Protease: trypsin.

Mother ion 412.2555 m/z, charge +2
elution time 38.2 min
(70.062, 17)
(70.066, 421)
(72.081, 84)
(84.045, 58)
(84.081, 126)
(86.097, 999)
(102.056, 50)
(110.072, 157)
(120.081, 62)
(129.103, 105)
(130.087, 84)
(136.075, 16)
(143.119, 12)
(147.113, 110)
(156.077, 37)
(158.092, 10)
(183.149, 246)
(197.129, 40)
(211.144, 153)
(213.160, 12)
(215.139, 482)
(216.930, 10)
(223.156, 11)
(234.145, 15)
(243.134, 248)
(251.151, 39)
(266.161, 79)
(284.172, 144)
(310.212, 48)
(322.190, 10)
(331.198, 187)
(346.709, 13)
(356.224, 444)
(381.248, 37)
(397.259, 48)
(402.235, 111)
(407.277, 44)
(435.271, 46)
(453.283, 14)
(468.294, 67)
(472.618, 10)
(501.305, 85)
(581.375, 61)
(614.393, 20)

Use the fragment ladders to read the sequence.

Taking the precursor at m/z 412.2555 with its charge of 2+, we get a neutral mass of 822.496 Da.

y ions in order from the C-terminus, measured from water plus a proton (19.018):
y1 147.113: +128.095 = K
y2 284.172: +137.059 = H
y3 397.259: +113.087 = L/I
y4 468.294: +71.035 = A
y5 581.375: +113.081 = L/I
The whole peptide (MH+) lies 242.13 above the last y ion, matching a mass that would fit E + L/I, or K + N

Partial sequence: {242.13}LALHK. Leu and Ile weigh the same, so both are written L.

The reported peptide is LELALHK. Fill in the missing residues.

LE weighs 242.127, for the gap of 242.13.
Its calculated mass is 822.496 Da, and the precursor gives 822.496.

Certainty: very high, 99%
Peak identities: {"imm E-H2O": 84.045, "imm K-NH3": 84.081, "imm L/I": 86.097, "imm E": 102.056, "imm H": 110.072, "y1-H2O": 129.103, "y1-NH3": 130.087, "y1": 147.113, "a2": 215.139, "LH-CO internal": 223.156, "b2": 243.134, "LH internal": 251.151, "y2-H2O": 266.161, "y2": 284.172, "ALH internal": 322.190, "y6-H2O 2+": 346.709, "y3": 397.259, "LALH internal": 435.271, "y4": 468.294, "y5": 581.375}